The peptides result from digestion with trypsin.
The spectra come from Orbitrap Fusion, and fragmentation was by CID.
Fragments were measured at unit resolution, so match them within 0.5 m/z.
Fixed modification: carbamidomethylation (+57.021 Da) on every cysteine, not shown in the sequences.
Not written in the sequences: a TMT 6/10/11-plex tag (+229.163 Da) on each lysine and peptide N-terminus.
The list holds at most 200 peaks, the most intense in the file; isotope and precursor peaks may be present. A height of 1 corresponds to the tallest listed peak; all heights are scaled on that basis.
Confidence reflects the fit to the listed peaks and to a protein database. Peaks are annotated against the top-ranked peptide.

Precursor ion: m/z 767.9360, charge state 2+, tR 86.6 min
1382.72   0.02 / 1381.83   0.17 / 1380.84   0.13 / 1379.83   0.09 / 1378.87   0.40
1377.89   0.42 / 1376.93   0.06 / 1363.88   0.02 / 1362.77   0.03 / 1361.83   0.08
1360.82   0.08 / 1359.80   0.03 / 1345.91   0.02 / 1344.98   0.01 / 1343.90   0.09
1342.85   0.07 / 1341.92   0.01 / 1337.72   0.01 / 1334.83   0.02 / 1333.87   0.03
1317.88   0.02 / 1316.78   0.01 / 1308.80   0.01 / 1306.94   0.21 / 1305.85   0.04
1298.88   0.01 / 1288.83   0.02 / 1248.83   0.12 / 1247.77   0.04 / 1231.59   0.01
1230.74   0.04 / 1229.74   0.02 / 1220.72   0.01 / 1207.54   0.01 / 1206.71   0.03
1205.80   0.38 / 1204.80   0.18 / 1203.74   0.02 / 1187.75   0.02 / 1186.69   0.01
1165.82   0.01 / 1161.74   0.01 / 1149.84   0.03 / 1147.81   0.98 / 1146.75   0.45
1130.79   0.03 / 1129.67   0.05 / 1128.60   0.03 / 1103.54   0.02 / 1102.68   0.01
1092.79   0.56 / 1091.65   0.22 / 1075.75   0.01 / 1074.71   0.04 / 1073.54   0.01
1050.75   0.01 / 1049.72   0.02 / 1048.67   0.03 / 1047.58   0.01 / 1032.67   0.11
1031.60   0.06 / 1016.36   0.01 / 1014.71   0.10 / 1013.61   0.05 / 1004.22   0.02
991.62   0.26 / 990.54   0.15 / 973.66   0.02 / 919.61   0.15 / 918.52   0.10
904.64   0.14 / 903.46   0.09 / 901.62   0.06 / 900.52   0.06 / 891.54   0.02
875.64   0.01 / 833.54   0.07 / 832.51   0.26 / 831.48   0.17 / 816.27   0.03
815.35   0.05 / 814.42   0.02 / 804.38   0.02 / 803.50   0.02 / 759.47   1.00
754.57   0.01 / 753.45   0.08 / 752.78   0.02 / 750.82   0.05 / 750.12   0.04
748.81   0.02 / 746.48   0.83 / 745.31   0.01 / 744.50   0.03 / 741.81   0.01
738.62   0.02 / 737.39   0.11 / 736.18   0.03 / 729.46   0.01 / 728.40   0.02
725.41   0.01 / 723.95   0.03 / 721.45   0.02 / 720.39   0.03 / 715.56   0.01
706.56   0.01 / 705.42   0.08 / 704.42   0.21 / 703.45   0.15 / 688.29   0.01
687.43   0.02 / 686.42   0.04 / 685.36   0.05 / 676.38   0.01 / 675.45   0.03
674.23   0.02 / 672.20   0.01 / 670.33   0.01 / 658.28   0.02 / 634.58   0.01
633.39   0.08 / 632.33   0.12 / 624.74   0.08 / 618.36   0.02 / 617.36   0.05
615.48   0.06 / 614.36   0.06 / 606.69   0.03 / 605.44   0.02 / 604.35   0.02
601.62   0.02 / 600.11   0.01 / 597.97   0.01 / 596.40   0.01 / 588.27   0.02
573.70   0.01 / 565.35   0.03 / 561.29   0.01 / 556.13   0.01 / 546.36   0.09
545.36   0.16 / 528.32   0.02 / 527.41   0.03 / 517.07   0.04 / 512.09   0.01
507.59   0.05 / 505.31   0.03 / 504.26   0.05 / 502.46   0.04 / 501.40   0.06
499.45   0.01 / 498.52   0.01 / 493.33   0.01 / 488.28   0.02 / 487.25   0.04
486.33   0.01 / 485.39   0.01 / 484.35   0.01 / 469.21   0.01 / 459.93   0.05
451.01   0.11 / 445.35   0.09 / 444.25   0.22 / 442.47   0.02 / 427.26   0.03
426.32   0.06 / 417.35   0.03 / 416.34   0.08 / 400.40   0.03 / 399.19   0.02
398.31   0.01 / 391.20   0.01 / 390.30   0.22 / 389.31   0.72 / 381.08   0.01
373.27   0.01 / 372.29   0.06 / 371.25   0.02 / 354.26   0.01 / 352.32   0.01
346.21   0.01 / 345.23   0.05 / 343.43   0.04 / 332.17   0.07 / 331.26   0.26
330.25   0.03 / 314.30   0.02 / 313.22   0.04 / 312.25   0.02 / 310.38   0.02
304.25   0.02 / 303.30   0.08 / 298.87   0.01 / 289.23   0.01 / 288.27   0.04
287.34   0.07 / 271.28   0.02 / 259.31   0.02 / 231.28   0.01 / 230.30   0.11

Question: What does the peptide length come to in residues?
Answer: The peptide has 12 residues.

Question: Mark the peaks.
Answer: y2 +LR (288.27), y3 +T (389.31), y4 +D (504.26), y5 +L (617.36), y6 +S (704.42), y7 +Q (832.51), y8 +A (903.46), y9 +S (990.54), y10 +T (1091.65), y11 +I (1204.80), b1 +T (331.26), b2 +I (444.25), b3 +T (545.36), b4 +S (632.33), b5 +A (703.45), b6 +Q (831.48), b7 +S (918.52), b8 +L (1031.60), b9 +D (1146.75), b10 +T (1247.77), b11 +L (1360.82), y3-NH3 (372.29), b2-H2O (426.32), b3-H2O (527.41), b4-H2O (614.36), b5-H2O (685.36), b7-H2O (900.52), b8-H2O (1013.61), b9-H2O (1128.60), b9-NH3 (1129.67), b10-NH3 (1230.74), b11-H2O (1342.85), a1 (303.30), a2 (416.34), a5 (675.45), y3-NH3 iso1 (373.27), y3 iso1 (390.30), b2 iso1 (445.35), y5 iso1 (618.36), y6 iso1 (705.42), y7 iso1 (833.54), b9-NH3 iso1 (1130.79), b10-NH3 iso1 (1231.59), b11 iso1 (1361.83)

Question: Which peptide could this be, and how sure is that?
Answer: TITSAQSLDTLR, 99%

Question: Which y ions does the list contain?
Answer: y2, y3, y4, y5, y6, y7, y8, y9, y10 and y11.

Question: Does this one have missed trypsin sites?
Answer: No site was missed.